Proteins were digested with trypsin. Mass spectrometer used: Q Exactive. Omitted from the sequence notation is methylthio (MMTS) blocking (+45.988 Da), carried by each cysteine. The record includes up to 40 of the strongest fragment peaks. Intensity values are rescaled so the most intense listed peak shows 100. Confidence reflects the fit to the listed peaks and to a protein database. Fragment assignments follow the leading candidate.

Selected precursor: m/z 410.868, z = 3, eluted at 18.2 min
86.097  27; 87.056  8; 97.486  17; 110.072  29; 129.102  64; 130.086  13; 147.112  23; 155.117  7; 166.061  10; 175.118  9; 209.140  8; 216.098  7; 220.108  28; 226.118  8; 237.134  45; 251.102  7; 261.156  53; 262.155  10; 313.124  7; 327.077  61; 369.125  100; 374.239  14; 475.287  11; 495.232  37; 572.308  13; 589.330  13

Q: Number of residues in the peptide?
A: 11 amino acid residues.

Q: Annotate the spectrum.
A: 129.102 -> y1-H2O | 261.156 -> y2 | 237.134 -> b2 | 495.232 -> b5 | 110.072 -> immonium H | 86.097 -> immonium L/I | 147.112 -> y1 | 374.239 -> y3 | 589.330 -> y5 | 572.308 -> y5-NH3 | 130.086 -> y1-NH3 | 475.287 -> y4 | 209.140 -> a2 | 87.056 -> immonium N | 313.124 -> b6-NH3++ | 216.098 -> int. NT

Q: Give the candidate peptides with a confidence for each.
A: VHGSNM[Oxidation]NTINK
Chance of being right: 99%

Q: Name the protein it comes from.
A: PHO85 cyclin-6 (PCL6, P40038), residues 99 to 109.

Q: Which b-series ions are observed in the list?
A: b2 and b5.

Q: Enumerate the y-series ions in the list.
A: y1, y2, y3, y4 and y5.